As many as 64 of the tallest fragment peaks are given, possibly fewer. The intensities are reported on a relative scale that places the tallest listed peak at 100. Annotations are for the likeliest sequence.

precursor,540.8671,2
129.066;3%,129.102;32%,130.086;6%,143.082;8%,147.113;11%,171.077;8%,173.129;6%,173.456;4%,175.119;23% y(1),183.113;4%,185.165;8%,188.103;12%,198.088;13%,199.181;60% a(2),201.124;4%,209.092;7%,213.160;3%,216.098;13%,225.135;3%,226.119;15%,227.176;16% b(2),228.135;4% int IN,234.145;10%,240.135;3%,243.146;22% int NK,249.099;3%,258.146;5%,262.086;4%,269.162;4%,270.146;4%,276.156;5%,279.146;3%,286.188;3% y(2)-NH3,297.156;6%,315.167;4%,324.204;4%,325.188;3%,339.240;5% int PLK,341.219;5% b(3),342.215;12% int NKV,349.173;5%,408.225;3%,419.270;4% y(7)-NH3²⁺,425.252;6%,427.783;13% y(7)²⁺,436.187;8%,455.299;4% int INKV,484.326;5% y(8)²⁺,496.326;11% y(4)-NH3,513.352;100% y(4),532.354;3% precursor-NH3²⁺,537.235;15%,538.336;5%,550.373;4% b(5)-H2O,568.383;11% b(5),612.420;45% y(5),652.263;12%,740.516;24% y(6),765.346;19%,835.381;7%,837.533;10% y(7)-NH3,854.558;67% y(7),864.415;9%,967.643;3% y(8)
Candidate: LINKVPLKR
Assignment confidence: 0.99
Could also be: none
Chemical formula: C50H93N15O11
Backbone bonds with an ion: 6 of 8
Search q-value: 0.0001
Organism: Fusobacterium nucleatum
Stretches of unproven order: P6-K8
Apparently also in the isolation window: NTVLDTC[Carbamidomethyl]EK (2+), giving y(1) 147.11, b(2) 216.10, y(2) 276.16, b(3) 315.17, y(3) 436.19, y(4) 537.24, y(5) 652.26, y(6) 765.35, y(7) 864.42

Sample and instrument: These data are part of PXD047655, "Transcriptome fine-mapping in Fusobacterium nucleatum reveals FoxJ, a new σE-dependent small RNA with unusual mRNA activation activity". Organism(s): Fusobacterium nucleatum subsp. nucleatum ATCC 23726. Conditions of this sample: strain: ATCC 23726; material: cells; genome: NZ_CP028109.1. The protein sample was treated with trypsin for digestion. Spectra were acquired by HCD fragmentation; the instrument was Orbitrap Fusion.